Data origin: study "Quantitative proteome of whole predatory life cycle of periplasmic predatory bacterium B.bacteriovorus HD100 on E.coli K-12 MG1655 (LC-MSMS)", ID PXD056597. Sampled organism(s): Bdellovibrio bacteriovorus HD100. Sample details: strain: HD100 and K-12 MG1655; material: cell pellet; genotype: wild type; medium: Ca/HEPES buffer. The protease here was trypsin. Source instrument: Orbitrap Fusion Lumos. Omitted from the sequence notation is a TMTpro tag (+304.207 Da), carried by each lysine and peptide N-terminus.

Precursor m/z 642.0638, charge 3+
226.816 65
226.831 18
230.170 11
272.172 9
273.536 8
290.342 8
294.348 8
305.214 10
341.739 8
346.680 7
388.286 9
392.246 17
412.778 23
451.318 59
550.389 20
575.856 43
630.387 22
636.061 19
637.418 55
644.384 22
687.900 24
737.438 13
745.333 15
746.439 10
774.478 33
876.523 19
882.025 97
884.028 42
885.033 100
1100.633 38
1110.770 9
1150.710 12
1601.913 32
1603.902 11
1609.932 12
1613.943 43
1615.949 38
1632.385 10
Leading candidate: SKPTQHSVK
Certainty: 0.99
Formula: C67[13C]21H149N17[15N]6O23 | Monoisotopic mass: 1923.1723 Da | Error: -1.4 ppm | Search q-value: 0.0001 | Source protein: CTP synthase (pyrG, Q6MPP0) | Protein positions: 188-196 | Observed mass: 1923.170 Da | Order taken from the database: P3-Q5
Fragment annotation: 451.318 is y1 | 637.418 is y3 | 575.856 is b5^2 | 1100.633 is y7 | 774.478 is y4 | 687.900 is b7^2 | 412.778 is b2^2 | 644.384 is b6^2 | 550.389 is y2 | 636.061 is precursor-H2O^3 | 392.246 is b1 | 737.438 is b8^2 | 1150.710 is b5 | 305.214 is whole tag